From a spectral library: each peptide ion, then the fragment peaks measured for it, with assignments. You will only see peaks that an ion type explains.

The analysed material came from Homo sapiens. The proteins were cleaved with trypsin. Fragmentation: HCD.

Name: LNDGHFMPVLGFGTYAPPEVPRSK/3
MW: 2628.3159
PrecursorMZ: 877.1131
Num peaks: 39
110.072 26 H immonium
120.081 218 F immonium
136.076 187 Y immonium
147.113 32 y1
169.134 31 internal PV-CO
197.129 55 internal PV
205.098 37 internal GF
406.736 110 y7 2+
423.222 26 internal PPEV
455.262 724 y8 2+
487.298 89 y4
490.781 59 y9 2+
537.244 34 b5
586.368 60 y5
591.292 74 b11 2+
651.339 34 y12 2+
664.822 51 b12 2+
684.304 53 b6
693.338 79 b13 2+
715.408 35 y6
734.859 84 b14-H2O 2+
743.864 69 b14 2+
812.465 187 y7
815.351 175 b7
816.889 29 b15-NH3 2+
909.516 999 y8
980.554 236 y9
1011.470 112 b9
1124.558 119 b10
1143.611 84 y10
1181.579 110 b11
1244.658 40 y11
1301.679 47 y12
1328.640 53 b12
1385.664 28 b13
1468.714 28 b14-H2O
1469.702 33 b14-NH3
1486.736 37 b14
1720.810 62 b16
Certainty: very strong

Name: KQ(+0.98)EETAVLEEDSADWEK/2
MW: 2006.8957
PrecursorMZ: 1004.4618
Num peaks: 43
129.103 824 y1-H2O
130.087 193 y1-NH3
147.114 168 y1
159.092 385 W immonium
240.136 581 b2-H2O
241.083 237 internal Q(+0.98)E-H2O
241.120 102 b2-NH3
258.147 575 b2
259.094 180 internal Q(+0.98)E
276.157 251 y2
302.115 123 internal DW
316.132 170 internal WE
369.180 209 b3-H2O
387.190 144 b3
462.239 884 y3
487.207 101 internal LEED
498.224 106 b4-H2O
516.232 152 b4
577.265 370 y4
599.273 134 b5-H2O
617.280 128 b5
648.307 162 y5
652.296 103 y11-NH3 2+
670.305 175 b6-H2O
688.321 282 b6
735.336 841 y6
759.389 118 a7
769.380 215 b7-H2O
787.394 495 b7
850.364 406 y7
900.473 263 b8
961.394 130 y8-H2O
979.405 304 y8
995.460 103 parent-H2O 2+
1029.519 117 b9
1090.439 211 y9-H2O
1108.449 695 y9
1221.535 999 y10
1273.600 105 b11
1320.612 451 y11
1391.650 270 y12
1492.685 195 y13
1546.678 164 b14
Certainty: strong

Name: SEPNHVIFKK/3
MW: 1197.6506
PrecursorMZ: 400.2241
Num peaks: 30
102.055 41 E immonium
110.072 192 H immonium
129.103 406 y1-H2O
130.087 150 y1-NH3
147.113 241 y1
184.109 31 internal PN-CO
189.088 971 a2
212.104 126 internal PN
217.083 456 b2
237.135 28 internal HV
252.110 32 internal NH
275.209 70 y2
276.172 85 internal FK
328.200 114 y8 3+
349.163 161 internal PNH
350.220 30 internal HVI
386.249 117 y6 2+
422.278 106 y3
434.756 34 y7-NH3 2+
443.270 170 y7 2+
448.232 146 internal PNHV
483.283 175 y8-NH3 2+
491.797 999 y8 2+
535.362 163 y4
547.312 72 y9-H2O 2+
561.316 133 internal PNHVI
634.431 124 y5
708.385 93 internal PNHVIF
771.491 193 y6
885.535 76 y7
Certainty: very strong